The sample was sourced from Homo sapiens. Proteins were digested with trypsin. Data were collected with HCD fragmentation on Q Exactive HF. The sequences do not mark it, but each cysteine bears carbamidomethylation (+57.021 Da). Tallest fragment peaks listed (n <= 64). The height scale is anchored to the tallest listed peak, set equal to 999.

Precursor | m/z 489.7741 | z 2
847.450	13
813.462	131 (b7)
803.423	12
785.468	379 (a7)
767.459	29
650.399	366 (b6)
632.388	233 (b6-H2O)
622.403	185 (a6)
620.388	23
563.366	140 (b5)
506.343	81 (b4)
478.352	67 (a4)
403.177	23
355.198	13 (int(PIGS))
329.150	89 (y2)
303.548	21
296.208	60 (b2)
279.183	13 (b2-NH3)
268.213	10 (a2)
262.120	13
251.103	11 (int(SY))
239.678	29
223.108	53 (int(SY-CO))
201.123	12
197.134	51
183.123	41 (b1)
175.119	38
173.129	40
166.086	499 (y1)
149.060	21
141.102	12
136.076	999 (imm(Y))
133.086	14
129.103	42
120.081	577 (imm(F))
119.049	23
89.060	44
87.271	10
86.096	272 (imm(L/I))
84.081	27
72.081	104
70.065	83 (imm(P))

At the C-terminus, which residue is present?
Phenylalanine, F.

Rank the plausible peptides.
(+26)-RLPIGSYF (prob. 0.85)

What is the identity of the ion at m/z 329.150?
m/z 329.150 = y2; the last 2 residues (YF), charge 1+.

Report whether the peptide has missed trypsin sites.
Missed sites: 1, after R1.

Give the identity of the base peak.
m/z 136.076 is labelled imm(Y), which refers to the immonium ion of tyrosine.

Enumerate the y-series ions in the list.
y1 and y2.